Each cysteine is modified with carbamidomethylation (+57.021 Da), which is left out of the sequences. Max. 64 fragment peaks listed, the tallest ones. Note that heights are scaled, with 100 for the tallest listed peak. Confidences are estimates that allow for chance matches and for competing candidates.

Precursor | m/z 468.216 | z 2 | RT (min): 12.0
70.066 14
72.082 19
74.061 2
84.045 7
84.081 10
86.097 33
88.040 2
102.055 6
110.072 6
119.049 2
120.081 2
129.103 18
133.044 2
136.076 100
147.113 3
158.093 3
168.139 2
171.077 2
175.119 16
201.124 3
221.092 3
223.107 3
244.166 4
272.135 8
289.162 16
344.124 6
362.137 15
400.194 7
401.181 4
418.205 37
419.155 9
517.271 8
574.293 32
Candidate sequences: {"[Gln->pyro-Glu]-QSYGVENR": "99%"}
Formula: C39H58N12O15 | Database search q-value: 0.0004 | Protein: Retinoic acid-induced protein 3 (Gprc5a, Q8BHL4) | Location: 293-300 | Taxon: Mus musculus | Precursor neutral mass: 934.417 Da | Residues whose order the peaks leave open: Q1-Y3
Identified fragments: 175.119 is y1; 289.162 is y2; 418.205 is y3; 517.271 is y4; 574.293 is y5; 362.137 is b3; 419.155 is b4; 158.093 is y1-17; 272.135 is y2-17; 400.194 is y3-18; 401.181 is y3-17; 344.124 is b3-18; 84.045 is a1; 171.077 is a2; 221.092 is internal YG; 72.082 is Imm-V; 102.055 is Imm-E; 136.076 is Imm-Y

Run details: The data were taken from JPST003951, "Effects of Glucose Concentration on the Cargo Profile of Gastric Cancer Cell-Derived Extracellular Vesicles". The sample was sourced from Mus musculus. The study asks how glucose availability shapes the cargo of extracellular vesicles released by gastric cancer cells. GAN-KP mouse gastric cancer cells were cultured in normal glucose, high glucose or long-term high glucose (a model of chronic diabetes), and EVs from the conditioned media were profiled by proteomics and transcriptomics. Enzymatic digestion was performed using trypsin. Spectra from Q Exactive.